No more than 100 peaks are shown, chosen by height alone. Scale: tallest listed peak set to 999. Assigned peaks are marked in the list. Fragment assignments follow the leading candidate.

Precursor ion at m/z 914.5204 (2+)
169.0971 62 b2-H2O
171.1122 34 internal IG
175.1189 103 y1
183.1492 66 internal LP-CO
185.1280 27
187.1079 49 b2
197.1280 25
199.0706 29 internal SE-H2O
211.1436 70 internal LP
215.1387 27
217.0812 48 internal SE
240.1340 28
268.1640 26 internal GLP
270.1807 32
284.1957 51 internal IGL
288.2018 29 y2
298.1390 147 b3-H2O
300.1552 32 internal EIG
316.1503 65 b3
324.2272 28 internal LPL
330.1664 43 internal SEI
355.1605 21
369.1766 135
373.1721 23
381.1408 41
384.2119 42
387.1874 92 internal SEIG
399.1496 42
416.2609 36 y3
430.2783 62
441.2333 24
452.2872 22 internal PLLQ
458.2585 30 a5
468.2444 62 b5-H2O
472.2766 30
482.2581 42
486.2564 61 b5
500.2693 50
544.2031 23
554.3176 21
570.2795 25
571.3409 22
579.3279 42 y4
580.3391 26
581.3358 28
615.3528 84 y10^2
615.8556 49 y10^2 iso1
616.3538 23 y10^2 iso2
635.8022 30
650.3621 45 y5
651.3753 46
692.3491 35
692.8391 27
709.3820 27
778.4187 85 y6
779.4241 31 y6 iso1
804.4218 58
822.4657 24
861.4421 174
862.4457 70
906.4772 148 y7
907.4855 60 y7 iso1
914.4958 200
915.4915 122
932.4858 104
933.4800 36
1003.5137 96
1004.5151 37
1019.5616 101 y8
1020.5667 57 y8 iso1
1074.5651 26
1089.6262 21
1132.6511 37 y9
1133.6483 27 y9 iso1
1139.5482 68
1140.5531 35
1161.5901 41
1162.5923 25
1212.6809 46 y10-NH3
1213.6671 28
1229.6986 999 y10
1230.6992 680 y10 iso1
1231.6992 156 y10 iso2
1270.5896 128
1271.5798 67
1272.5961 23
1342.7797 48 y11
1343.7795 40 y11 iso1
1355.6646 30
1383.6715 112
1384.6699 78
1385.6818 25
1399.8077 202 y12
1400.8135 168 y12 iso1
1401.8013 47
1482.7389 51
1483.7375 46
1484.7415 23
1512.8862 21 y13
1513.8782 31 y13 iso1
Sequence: VSEIGLPLLQQAYQLR (firm)
Calculated mass: 1827.0254 Da | Backbone bonds with an ion: 14 of 15 | Protein match: Polyribonucleotide nucleotidyltransferase (pnp, Q1LPW7) | Location: 248-263 | Species: Cupriavidus metallidurans

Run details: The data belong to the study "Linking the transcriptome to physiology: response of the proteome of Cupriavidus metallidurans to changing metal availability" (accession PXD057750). The origin of the sample is Cupriavidus metallidurans CH34. Conditions of this sample: medium: Tris-buffered mineral salt medium with sodium gluconate. The proteins were cleaved with trypsin. The measurements used Orbitrap Exploris 480 as the mass spectrometer and HCD for fragmentation.